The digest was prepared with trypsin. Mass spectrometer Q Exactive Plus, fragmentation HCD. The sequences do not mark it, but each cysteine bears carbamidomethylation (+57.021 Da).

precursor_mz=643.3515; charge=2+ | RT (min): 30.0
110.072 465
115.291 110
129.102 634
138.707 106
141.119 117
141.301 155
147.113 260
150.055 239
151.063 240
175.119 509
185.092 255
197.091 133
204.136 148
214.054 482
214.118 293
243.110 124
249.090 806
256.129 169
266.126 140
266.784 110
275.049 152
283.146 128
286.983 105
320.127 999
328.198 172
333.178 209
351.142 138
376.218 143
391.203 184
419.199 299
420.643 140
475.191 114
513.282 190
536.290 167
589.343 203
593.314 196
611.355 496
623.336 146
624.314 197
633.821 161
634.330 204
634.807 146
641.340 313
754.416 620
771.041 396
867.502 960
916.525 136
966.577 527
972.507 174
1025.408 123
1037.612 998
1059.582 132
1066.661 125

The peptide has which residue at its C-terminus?
Lysine [K].

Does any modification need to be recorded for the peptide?
Yes, it carries oxidation on M2.

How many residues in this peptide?
It contains 12 residues.

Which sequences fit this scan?
TM(ox)AVLLQHSAAK
Est. probability: 0.99
Other possibilities: -

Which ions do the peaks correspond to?
immonium H 110.072; y1-H2O 129.102; y1 147.113; b2-CH4SO 185.092; b2 249.090; b3-CH4SO 256.129; int(QH) 266.126; b3 320.127; y4 376.218; a4 391.203; b4 419.199; y5 513.282; p-CH4SO++ 611.355; y6-H2O 623.336; y6-NH3 624.314; y6 641.340; y7 754.416; y8 867.502; y9 966.577; y10 1037.612